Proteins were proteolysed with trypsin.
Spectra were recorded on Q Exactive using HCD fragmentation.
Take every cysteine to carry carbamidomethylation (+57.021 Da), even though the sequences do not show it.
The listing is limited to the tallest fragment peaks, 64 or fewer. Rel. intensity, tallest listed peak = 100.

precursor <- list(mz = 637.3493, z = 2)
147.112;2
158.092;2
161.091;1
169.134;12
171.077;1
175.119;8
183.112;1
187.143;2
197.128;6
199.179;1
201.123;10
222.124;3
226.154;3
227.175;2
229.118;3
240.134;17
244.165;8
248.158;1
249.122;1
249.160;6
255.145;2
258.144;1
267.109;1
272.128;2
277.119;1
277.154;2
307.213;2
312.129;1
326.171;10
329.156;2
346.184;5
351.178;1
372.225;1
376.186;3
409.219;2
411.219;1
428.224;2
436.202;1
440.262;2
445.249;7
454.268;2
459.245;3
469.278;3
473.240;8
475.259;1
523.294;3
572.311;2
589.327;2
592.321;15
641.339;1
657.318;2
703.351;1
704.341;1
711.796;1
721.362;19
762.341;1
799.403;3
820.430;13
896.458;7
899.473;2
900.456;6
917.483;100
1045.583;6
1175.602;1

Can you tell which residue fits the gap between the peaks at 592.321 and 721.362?
With a residue mass of 129.043, glutamate (E) matches the gap of 129.041.

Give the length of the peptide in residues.
11 residues in total.

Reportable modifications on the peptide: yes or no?
No, nothing to report.

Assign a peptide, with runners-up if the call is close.
* VEKPVEFVGNR (confidence 99%)

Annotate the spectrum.
y_8 917.483 | y_6 721.362 | internal EK-H2O 240.134 | y_5 592.321 | y_7 820.430 | internal PV-CO 169.134 | a_2 201.123 | internal PVE 326.171 | y_1 175.119 | internal PVEF 473.240 | y_4 445.249 | internal PV 197.128 | y_9 1045.583 | y_8-NH3 900.456 | y_3 346.184 | b_2 229.118 | y_9(2+) 523.294 | y_8(2+) 459.245 | internal KP 226.154 | internal VEF 376.186 | y_3-NH3 329.156 | y_1-NH3 158.092 | internal PVEFV 572.311 | y_8-H2O 899.473 | b_4 454.268 | y_4-NH3 428.224 | y_6-NH3 704.341 | internal EF 277.119 | internal VEFV 475.259 | y_6-H2O 703.351 | internal EF-CO 249.122 | internal EK 258.144

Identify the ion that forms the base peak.
The m/z 917.483 peak is y_8, meaning the last 8 residues (PVEFVGNR), charge 1+.

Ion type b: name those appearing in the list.
b2 and b4.